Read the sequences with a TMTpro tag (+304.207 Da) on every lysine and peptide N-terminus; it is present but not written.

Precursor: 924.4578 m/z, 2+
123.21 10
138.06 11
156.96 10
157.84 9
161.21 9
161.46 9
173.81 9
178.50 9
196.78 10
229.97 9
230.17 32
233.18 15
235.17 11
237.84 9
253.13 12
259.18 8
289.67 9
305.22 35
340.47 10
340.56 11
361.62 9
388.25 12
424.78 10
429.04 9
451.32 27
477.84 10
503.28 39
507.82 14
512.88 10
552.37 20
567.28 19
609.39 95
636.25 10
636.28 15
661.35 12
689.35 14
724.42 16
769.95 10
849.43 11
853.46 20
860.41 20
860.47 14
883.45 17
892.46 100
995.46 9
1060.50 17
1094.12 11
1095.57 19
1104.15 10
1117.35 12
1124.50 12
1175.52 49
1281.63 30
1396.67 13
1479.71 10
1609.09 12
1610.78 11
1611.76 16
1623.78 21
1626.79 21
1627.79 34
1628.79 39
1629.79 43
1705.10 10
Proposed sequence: M(ox)DGEGNAEDGTK [confident, 99%]
Molecular formula: C62[13C]14H124N16[15N]4O30S; Theoretical neutral mass: 1846.8864 Da; Intensity explained: 47%; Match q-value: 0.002
Peak annotations: 451.32 (y(1)) | 552.37 (y(2)) | 609.39 (y(3)) | 724.42 (y(4)) | 853.46 (y(5)) | 1095.57 (y(8)) | 1281.63 (y(10)) | 1396.67 (y(11)) | 567.28 (b(2)) | 995.46 (b(7)) | 1124.50 (b(8)) | 503.28 (b(2)-CH4SO) | 689.35 (b(4)-CH4SO) | 860.41 (b(6)-CH4SO) | 1060.50 (b(8)-CH4SO) | 1175.52 (b(9)-CH4SO) | 892.46 (parent-CH4SO 2+) | 305.22 (tag ion)

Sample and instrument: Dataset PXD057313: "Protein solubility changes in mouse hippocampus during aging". Source organism: Mus musculus. The sample: run type: fraction series; material: hippocampus; fraction: 10. Proteins were digested with trypsin. Instrument: Orbitrap Exploris 480, HCD.